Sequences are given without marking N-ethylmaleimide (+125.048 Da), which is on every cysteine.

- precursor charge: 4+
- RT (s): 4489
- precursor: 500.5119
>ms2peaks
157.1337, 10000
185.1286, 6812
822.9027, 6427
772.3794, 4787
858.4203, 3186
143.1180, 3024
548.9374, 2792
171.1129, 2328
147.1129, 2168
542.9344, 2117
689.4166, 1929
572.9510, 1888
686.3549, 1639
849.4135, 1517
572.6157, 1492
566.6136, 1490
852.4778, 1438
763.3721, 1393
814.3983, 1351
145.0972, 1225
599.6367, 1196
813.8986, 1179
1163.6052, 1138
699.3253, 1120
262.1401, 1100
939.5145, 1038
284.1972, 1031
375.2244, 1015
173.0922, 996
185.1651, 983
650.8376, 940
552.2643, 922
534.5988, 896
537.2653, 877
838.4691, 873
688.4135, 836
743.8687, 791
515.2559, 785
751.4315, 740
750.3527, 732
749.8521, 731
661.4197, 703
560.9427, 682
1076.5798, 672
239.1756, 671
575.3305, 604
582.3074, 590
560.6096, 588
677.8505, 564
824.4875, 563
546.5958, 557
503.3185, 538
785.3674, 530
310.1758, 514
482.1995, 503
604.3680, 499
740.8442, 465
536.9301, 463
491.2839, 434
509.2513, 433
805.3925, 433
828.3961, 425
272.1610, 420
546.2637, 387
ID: ALVATGDAHSHTSFTKLDK
Confidence in the match: 99%
Formula: C87H139N25O29 | Theoretical neutral mass: 1998.0171 Da | Mass error: +0.7 ppm | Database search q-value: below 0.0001 | From protein: Tripeptidyl-peptidase 2 (TppII, Q9V6K1) | Location: 980-998 | Precursor neutral mass: 1998.018 Da | Order not fixed by the main ion series: A1-L2
Peak annotations: VA-CO internal 143.12, AT-CO internal 145.10, y1 147.11, a2 157.13, VA internal 171.11, AT internal 173.09, b2 185.13, y2 262.14, VAT internal 272.16, b3 284.20, y3 375.22, y4 503.32, y14+++ 515.26, y15+++ 548.94, y16+++ 572.62, y16+++ isotope 572.95, y10++ 582.31, y5 604.37, y11++ 650.84, y12++ 686.35, y13++ 743.87, y6 751.43, y14-H2O++ 763.37, y14++ 772.38, y15-H2O++ 813.90, y15-H2O++ isotope 814.40, y15++ 822.90, y7 838.47, y16-H2O++ 849.41, y16++ 858.42, y8 939.51, y9 1076.58, y10 1163.61

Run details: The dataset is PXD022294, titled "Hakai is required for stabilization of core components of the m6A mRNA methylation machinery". The sample material stems from Drosophila melanogaster. Conditions of this sample: strain: S2R+; material: cells; genotype: control knockdown (lacZ dsRNA). The sample was digested using trypsin. Fragmentation: HCD; instrument: Q Exactive Plus.